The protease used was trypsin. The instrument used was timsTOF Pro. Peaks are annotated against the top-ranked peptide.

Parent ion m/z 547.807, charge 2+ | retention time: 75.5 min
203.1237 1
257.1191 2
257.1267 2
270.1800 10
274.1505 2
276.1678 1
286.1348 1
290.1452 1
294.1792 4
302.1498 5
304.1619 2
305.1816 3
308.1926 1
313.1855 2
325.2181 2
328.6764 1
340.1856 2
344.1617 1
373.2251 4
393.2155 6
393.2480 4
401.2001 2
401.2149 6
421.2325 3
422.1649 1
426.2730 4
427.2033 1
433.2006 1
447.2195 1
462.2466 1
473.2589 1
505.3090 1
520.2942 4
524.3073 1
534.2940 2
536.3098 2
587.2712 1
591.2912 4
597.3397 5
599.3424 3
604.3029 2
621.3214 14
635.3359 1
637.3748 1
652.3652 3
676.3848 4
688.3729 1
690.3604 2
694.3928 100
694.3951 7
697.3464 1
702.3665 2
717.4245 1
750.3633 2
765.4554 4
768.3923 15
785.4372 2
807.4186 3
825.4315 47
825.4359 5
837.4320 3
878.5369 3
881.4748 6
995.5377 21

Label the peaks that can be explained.
294.1792 y2 | 393.2480 y3 | 597.3397 y5 | 694.3928 y6 | 825.4315 y7 | 995.5377 y9 | 270.1800 b3 | 401.2149 b4 | 702.3665 b7 | 276.1678 y2-H2O | 373.2251 a4 | 302.1498 internal-PGF

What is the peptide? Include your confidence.
VGIMPGFVFK, very high, 99%

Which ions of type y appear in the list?
y2, y3, y5, y6, y7 and y9.